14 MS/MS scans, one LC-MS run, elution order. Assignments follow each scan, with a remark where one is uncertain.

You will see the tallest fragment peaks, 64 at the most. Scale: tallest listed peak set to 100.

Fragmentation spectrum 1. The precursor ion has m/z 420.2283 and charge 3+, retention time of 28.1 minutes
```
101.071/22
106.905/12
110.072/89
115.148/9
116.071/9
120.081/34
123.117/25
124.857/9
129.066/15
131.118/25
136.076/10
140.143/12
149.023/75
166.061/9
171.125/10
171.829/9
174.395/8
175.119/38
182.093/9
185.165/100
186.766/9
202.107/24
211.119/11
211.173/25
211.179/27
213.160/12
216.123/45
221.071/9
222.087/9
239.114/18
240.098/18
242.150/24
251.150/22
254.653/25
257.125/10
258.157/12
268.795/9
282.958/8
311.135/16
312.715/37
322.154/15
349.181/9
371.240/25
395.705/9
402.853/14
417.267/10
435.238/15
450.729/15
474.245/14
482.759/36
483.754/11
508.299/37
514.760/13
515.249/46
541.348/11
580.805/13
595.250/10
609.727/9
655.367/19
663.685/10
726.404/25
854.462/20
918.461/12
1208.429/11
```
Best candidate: VLQQAFHLM[+15.9949]R
Est. probability: 99%
Modified residues: oxidation on M9 | Molecular formula: C56H91N17O14S | Precursor mass error: -1.7 ppm | Matched intensity: 40% | Observed mass: 1257.663 Da
Ion assignments:
a2+ 185.165
H immonium 110.072
y8-NH3++ 515.249
y1+ 175.119
y4-CH4SO+ 508.299
F immonium 120.081
y3-CH4SO+ 371.240
y6-CH4SO+ 726.404
Q immonium 101.071
y7-CH4SO+ 854.462
y5-CH4SO+ 655.367
y3+ 435.238
y2+ 322.154
b2+ 213.160
y7+ 918.461
y2-CH4SO+ 258.157
y6++ 395.705

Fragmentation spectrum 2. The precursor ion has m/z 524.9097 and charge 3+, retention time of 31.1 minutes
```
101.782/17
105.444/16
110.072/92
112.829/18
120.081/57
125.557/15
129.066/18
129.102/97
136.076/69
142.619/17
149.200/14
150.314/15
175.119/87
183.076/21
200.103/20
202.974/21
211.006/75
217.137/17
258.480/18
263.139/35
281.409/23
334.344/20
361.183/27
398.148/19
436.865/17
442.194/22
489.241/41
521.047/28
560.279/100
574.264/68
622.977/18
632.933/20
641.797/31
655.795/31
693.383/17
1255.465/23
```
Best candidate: KISAQM[+15.9949]GYHDYPF
Est. probability: 60%
Other contenders: anything else (prob. 40%)
Observed mass: 1571.707 Da
Ion assignments:
H immonium 110.072
Y immonium 136.076
b10++ 574.264
F immonium 120.081
y2+ 263.139
b11++ 655.795

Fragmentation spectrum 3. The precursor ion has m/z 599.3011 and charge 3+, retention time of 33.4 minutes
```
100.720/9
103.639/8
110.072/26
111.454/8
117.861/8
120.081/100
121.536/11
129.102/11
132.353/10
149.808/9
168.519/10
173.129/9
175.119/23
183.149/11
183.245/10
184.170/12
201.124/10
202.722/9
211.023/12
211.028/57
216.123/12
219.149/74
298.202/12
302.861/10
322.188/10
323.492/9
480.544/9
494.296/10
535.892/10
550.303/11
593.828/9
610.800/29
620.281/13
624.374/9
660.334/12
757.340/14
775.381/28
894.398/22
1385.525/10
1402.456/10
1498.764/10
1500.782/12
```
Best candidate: FVETVAALAHHEGMGAR
Est. probability: 90%
Modified residues: none | Molecular formula: C78H122N24O23S | Precursor mass error: -1.1 ppm | Matched intensity: 52% | Observed mass: 1794.881 Da
Ion assignments:
F immonium 120.081
a2+ 219.149
y12++ 610.800
y15++ 775.381
H immonium 110.072
y1+ 175.119
y8+ 894.398
y7+ 757.340
y6+ 620.281
y13++ 660.334
internal TV 201.124
internal LAH 322.188
internal TV-CO 173.129

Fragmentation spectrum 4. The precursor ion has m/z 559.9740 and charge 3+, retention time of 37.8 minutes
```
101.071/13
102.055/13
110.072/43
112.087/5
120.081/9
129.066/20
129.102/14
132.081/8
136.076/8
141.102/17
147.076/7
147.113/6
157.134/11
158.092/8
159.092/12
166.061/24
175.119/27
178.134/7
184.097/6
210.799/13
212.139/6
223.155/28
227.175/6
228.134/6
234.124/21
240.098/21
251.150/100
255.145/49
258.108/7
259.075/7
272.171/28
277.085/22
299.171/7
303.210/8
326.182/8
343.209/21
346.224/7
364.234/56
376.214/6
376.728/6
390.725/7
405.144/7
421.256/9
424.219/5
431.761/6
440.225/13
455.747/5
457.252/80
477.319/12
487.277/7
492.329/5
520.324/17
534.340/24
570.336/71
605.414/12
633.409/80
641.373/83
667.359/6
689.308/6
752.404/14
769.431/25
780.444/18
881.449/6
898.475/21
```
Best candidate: LHILGVM[+15.9949]EQAINAPR
Est. probability: 99%
Modified residues: oxidation on M7 | Molecular formula: C73H124N22O21S | Precursor mass error: -1.8 ppm | Matched intensity: 78% | Observed mass: 1676.900 Da
Ion assignments:
b2+ 251.150
y6+ 641.373
y4+ 457.252
b6+ 633.409
y5+ 570.336
b3+ 364.234
y2-NH3+ 255.145
H immonium 110.072
a2+ 223.155
y2+ 272.171
y1+ 175.119
y7+ 769.431
b5+ 534.340
internal M[+15.9949]E 277.085
internal EQ-H2O 240.098
y8+ 898.475
y3+ 343.209
b7+ 780.444
b14++ 752.404
Q immonium 101.071
E immonium 102.055
y4-NH3+ 440.225
a6+ 605.414
b4+ 477.319
internal HILG 421.256
y1-NH3+ 158.092
y3-NH3+ 326.182
b7++ 390.725
internal M[+15.9949]E-H2O 259.075
internal AIN 299.171
b3-H2O+ 346.224
internal M[+15.9949]EQ 405.144
internal EQ 258.108
y8-NH3+ 881.449
internal IN 228.134
internal IL 227.175
R-NH3 immonium 112.087

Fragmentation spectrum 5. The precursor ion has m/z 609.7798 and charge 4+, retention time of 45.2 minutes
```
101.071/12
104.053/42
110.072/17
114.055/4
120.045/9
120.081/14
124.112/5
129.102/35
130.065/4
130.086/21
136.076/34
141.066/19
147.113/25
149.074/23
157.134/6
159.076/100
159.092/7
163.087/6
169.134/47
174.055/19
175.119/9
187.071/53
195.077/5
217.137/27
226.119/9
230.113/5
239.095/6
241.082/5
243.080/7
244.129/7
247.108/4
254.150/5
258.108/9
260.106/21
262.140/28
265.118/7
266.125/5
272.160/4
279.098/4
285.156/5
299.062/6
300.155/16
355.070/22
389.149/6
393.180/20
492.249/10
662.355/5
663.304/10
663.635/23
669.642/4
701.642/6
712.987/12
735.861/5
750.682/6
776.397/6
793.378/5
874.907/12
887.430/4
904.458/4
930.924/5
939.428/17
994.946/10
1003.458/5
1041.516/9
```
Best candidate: DALMQEYDDKWHQNGLVMDK
Est. probability: 99%
Modified residues: none | Molecular formula: C105H158N28O35S2 | Precursor mass error: +0.6 ppm | Matched intensity: 65% | Observed mass: 2435.090 Da
Ion assignments:
a2+ 159.076
b2+ 187.071
M immonium 104.053
y1-H2O+ 129.102
Y immonium 136.076
y2+ 262.140
y1+ 147.113
internal MQ 260.106
y1-NH3+ 130.086
y3+ 393.180
H immonium 110.072
y15++ 939.428
b3+ 300.155
y17+++ 712.987
y14++ 874.907
Q immonium 101.071
y16-NH3++ 994.946
y4+ 492.249
y9+ 1041.516
internal QE 258.108
y2-H2O+ 244.129
W immonium 159.092
y18+++ 750.682
y7+ 776.397
internal MQE 389.149
y12++ 735.861
internal NGL 285.156
internal QE-CO 230.113
y13++ 793.378
internal HQ 266.125
y6+ 662.355
y16++ 1003.458
y8+ 904.458
internal YD 279.098
y8-NH3+ 887.430
a3+ 272.160

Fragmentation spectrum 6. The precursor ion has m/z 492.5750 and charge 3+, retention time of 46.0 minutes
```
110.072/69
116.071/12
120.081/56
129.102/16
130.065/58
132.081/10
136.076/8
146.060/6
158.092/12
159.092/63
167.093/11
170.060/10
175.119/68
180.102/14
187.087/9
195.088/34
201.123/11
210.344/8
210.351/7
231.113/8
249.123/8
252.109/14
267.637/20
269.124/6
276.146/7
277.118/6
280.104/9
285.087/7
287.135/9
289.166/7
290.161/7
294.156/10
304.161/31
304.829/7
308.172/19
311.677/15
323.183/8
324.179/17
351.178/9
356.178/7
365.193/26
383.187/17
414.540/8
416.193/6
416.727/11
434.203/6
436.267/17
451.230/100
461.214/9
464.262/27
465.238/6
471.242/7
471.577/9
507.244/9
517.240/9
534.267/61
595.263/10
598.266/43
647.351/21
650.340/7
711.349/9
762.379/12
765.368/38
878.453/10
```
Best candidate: LGHGVWDLM[+15.9949]FER
Est. probability: 99%
Modified residues: oxidation on M9 | Molecular formula: C67H98N18O18S | Precursor mass error: +0.3 ppm | Matched intensity: 72% | Observed mass: 1474.703 Da
Ion assignments:
y3+ 451.230
H immonium 110.072
y1+ 175.119
W immonium 159.092
y4-CH4SO+ 534.267
F immonium 120.081
y4+ 598.266
b7+ 765.368
internal GH 195.088
y2+ 304.161
b5+ 464.262
b4+ 365.193
y5-CH4SO+ 647.351
b3+ 308.172
a5+ 436.267
y5-CH4SO++ 324.179
b7++ 383.187
internal GHG 252.109
y1-NH3+ 158.092
y6-CH4SO+ 762.379
internal GH-CO 167.093
b8+ 878.453
internal HGV 294.156
internal GHGV 351.178
precursor-CH4SO+++ M+1 471.577
y5+ 711.349
y2-NH3+ 287.135
internal FE-CO 249.123
precursor-CH4SO+++ 471.242
b3-H2O+ 290.161
b6+ 650.340
y5++ 356.178
y3-NH3+ 434.203
internal FE 277.118

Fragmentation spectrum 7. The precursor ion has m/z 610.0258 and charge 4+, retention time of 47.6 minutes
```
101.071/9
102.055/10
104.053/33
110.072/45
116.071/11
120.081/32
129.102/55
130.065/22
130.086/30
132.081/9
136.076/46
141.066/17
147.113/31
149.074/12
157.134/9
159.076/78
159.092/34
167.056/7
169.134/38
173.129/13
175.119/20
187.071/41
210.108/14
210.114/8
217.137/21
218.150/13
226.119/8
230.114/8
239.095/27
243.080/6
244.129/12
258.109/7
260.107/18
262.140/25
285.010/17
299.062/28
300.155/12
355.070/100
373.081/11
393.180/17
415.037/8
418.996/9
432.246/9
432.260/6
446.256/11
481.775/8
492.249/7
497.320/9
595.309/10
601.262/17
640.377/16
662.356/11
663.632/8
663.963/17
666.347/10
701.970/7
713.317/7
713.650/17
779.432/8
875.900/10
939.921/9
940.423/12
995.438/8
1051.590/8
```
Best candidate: DALMQEYDDKWHQDGLVMDK
Est. probability: 90%
Modified residues: none | Molecular formula: C105H157N27O36S2 | Precursor mass error: +0.6 ppm | Matched intensity: 46% | Observed mass: 2436.074 Da
Ion assignments:
a2+ 159.076
y1-H2O+ 129.102
Y immonium 136.076
H immonium 110.072
b2+ 187.071
W immonium 159.092
M immonium 104.053
y1+ 147.113
y1-NH3+ 130.086
y2+ 262.140
y3+ 393.180
y17+++ M+1 713.650
b3+ 300.155
y2-H2O+ 244.129
y15++ M+1 940.423
y6+ 662.356
E immonium 102.055
Q immonium 101.071
y15++ 939.921
y16-NH3++ 995.438
y17+++ 713.317
y4+ 492.249

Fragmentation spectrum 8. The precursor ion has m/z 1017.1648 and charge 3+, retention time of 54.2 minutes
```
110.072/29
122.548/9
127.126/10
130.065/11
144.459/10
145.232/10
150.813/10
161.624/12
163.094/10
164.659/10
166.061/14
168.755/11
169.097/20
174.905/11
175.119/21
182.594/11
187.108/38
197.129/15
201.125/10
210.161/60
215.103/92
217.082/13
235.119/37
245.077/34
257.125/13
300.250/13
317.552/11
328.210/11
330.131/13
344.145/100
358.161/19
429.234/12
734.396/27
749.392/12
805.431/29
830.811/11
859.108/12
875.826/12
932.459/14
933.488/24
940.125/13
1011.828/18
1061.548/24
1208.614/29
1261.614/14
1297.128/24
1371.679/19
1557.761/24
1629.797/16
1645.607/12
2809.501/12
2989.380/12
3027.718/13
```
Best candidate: VDEIATDVDKTPHAWYFQQAGNGIFAR
Est. probability: 90%
Modified residues: none | Molecular formula: C138H201N37O42 | Precursor mass error: -0.1 ppm | Matched intensity: 58% | Observed mass: 3048.473 Da
Ion assignments:
b3+ 344.145
b2+ 215.103
a2+ 187.108
internal PH 235.119
internal DE 245.077
H immonium 110.072
y8+ 805.431
y11+ 1208.614
y7+ 734.396
y13+ 1557.761
y10+ 1061.548
y9+ 933.488
y23++ 1297.128
y1+ 175.119
internal DEI 358.161
y12+ 1371.679
y22++ 1261.614
internal QQ 257.125
internal TD 217.082
internal DVD 330.131

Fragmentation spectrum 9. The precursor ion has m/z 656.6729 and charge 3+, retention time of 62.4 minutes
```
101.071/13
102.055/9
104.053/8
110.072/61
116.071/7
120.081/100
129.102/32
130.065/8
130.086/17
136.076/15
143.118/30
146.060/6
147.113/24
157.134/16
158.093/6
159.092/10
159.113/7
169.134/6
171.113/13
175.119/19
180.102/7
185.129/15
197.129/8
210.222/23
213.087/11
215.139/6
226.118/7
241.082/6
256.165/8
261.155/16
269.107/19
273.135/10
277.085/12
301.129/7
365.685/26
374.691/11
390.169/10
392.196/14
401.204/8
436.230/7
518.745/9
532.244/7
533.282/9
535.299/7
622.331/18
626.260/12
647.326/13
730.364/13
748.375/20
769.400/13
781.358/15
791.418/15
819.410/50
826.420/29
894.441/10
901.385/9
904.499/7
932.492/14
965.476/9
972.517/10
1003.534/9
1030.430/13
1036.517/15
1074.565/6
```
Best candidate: RQTFNTAIAAIM[+15.9949]ELMNK
Est. probability: 95%
Modified residues: oxidation on M12 | Molecular formula: C84H142N24O26S2 | Precursor mass error: +0.0 ppm | Matched intensity: 57% | Observed mass: 1966.997 Da
Ion assignments:
F immonium 120.081
b7+ 819.410
y1-H2O+ 129.102
b6-H2O++ 365.685
y1+ 147.113
b6+ 748.375
y1-NH3+ 130.086
y2+ 261.155
internal AI-CO 157.134
y9+ 1036.517
a7+ 791.418
y6+ 781.358
internal AI 185.129
b8+ 932.492
y3+ 392.196
b5+ 647.326
b6-H2O+ 730.364
Q immonium 101.071
internal M[+15.9949]E 277.085
b6++ 374.691
y7+ 894.441
internal IM[+15.9949]E 390.169
y9-CH4SO+ 972.517
E immonium 102.055
b4+ 533.282
y8+ 965.476
b9+ 1003.534
b7-H2O++ 401.204
internal AIA 256.165
M immonium 104.053
a8+ 904.499
b10+ 1074.565

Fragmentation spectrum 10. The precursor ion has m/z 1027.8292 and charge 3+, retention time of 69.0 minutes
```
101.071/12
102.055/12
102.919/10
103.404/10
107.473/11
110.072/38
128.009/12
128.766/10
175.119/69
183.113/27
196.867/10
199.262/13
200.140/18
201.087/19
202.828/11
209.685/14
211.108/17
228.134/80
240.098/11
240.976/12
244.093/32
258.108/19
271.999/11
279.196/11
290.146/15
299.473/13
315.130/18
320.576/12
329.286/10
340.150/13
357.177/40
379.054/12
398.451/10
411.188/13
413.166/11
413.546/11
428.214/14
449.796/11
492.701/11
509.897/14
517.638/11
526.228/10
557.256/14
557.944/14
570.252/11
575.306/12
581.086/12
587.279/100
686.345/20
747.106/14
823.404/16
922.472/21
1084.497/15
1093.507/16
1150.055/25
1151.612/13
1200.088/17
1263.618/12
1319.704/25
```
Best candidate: LNEAEQVLDM[+15.9949]FGDHFGLNIVHVPAEDR
Est. probability: 90%
Modified residues: oxidation on M10 | Molecular formula: C135H205N37O44S | Precursor mass error: -0.1 ppm | Matched intensity: 63% | Observed mass: 3080.466 Da
Ion assignments:
y5+ 587.279
b2+ 228.134
y1+ 175.119
b3+ 357.177
H immonium 110.072
internal NE 244.093
y12+ 1319.704
y8+ 922.472
y6+ 686.345
internal EA 201.087
internal EQ 258.108
internal NEA 315.130
a2+ 200.140
b2-NH3+ 211.108
y7+ 823.404
y19-NH3++ 1084.497
y2+ 290.146
b5+ 557.256
b4+ 428.214
b3-NH3+ 340.150
b4-NH3+ 411.188
Q immonium 101.071
E immonium 102.055
y10++ 575.306
internal EQ-H2O 240.098
y5-NH3+ 570.252
internal PAED 413.166

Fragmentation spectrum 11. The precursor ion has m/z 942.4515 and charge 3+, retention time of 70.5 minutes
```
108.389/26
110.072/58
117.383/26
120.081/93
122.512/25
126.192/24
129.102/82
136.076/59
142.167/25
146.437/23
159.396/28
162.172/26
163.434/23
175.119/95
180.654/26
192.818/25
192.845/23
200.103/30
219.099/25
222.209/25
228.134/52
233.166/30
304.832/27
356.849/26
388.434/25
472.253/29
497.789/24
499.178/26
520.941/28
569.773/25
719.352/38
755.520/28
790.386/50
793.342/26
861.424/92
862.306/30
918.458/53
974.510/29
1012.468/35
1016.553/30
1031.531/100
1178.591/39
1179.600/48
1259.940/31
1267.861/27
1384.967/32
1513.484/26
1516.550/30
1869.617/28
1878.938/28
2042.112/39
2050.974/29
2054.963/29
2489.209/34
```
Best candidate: FKDEADVIAQANDTEFGLAAYFYAR
Est. probability: 90%
Modified residues: none | Molecular formula: C129H185N31O41 | Precursor mass error: -0.6 ppm | Matched intensity: 35% | Observed mass: 2824.333 Da
Ion assignments:
y9+ 1031.531
y1+ 175.119
F immonium 120.081
y7+ 861.424
Y immonium 136.076
b8+ 918.458
y6+ 790.386
y10+ M+1 1179.600
y10+ 1178.591
y5+ 719.352
y8+ 974.510

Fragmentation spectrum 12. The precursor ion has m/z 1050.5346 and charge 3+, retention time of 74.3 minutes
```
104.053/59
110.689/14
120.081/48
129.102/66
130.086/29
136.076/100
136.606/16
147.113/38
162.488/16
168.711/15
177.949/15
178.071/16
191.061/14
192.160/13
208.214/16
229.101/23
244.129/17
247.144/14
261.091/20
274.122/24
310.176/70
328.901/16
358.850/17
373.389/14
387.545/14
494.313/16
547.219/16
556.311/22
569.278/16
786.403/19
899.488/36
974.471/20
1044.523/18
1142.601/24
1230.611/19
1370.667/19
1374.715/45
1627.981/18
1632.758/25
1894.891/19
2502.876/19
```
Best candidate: AAMESGVATRPIADFDVYIDKLTEFVYK
Est. probability: 90%
Modified residues: none | Molecular formula: C144H221N33O44S | Precursor mass error: +0.9 ppm | Matched intensity: 67% | Observed mass: 3148.582 Da
Ion assignments:
Y immonium 136.076
y2+ 310.176
y1-H2O+ 129.102
M immonium 104.053
F immonium 120.081
y1+ 147.113
y7+ 899.488
y1-NH3+ 130.086
b16+ 1632.758
y9+ 1142.601
b3+ 274.122
y4+ 556.311
b10+ 974.471
internal ME 261.091
y6+ 786.403
b14+ 1370.667
b18+ 1894.891
precursor-H2O+++ 1044.523
internal DK 244.129
b6+ 547.219
internal FV 247.144

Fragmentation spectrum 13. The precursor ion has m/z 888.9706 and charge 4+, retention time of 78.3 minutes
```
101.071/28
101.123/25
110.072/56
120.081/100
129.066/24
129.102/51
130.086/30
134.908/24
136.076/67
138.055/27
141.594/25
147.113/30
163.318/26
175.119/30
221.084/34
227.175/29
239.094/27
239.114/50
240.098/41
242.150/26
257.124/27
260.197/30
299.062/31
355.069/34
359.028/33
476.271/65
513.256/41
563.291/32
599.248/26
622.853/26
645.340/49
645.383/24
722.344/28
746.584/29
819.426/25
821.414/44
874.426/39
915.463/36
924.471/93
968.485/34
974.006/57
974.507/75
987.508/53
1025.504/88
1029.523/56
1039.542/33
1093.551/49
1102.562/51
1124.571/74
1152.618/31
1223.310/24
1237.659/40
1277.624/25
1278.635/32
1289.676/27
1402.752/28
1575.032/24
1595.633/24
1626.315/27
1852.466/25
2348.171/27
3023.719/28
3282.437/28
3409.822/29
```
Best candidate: VLDHQDIFGVLLQQVGTTGEIHDYTALISELK
Est. probability: 90%
Modified residues: none | Molecular formula: C160H254N40O51 | Precursor mass error: +0.6 ppm | Matched intensity: 56% | Observed mass: 3551.853 Da
Ion assignments:
F immonium 120.081
y17++ 924.471
b9+ 1025.504
b18-NH3++ 974.507
b10+ 1124.571
Y immonium 136.076
y4+ 476.271
y18++ 974.006
y19-NH3++ 1029.523
H immonium 110.072
y1-H2O+ 129.102
y11++ 645.340
y20-NH3++ 1093.551
b7+ 821.414
b9++ 513.256
b11+ 1237.659
y17-H2O++ 915.463
b8+ 968.485
y10+ 1152.618
y1-NH3+ 130.086
y2+ 260.197
y1+ 147.113
internal LL 227.175
y12+ 1402.752
Q immonium 101.071
internal QQ 257.124
y11+ 1289.676
internal LQ 242.150

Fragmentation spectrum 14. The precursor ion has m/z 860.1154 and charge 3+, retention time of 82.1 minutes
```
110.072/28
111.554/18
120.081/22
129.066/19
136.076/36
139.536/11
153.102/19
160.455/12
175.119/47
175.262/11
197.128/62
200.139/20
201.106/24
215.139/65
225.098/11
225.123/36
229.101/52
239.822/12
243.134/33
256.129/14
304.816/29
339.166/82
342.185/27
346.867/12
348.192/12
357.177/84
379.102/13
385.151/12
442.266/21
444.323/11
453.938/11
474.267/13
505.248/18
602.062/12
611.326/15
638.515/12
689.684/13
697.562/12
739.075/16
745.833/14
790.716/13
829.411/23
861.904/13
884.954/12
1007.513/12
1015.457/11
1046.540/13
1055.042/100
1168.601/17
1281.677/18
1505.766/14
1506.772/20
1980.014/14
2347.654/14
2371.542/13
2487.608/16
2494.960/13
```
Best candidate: EINIPMLYVSHSLDEILHLADR
Est. probability: 90%
Modified residues: none | Molecular formula: C115H184N30O35S | Precursor mass error: -0.7 ppm | Matched intensity: 57% | Observed mass: 2577.324 Da
Ion assignments:
y18++ 1055.042
b3+ 357.177
b3-H2O+ 339.166
a2+ 215.139
internal PM 229.101
y1+ 175.119
b2-H2O+ 225.123
Y immonium 136.076
b2+ 243.134
H immonium 110.072
internal IPM 342.185
internal PM-CO 201.106
y13+ M+1 1506.772
y11+ 1281.677
internal PMLY 505.248
y20++ 1168.601
y5+ 611.326
y13+ 1505.766
y18-NH3++ 1046.540
y4+ 474.267
internal SH 225.098

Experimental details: Sample species: Escherichia coli. The sample: strain: K-12 BW25113; material: cell lysate (soluble high molecular weight proteome); treatment: crosslinked with disuccinimidyl suberate; extract: SEC fractions pooled, SCX and hSAX fractionation; fraction: SCX 18, hSAX 10. Digestion of the proteins employed trypsin. Data were collected on Q Exactive.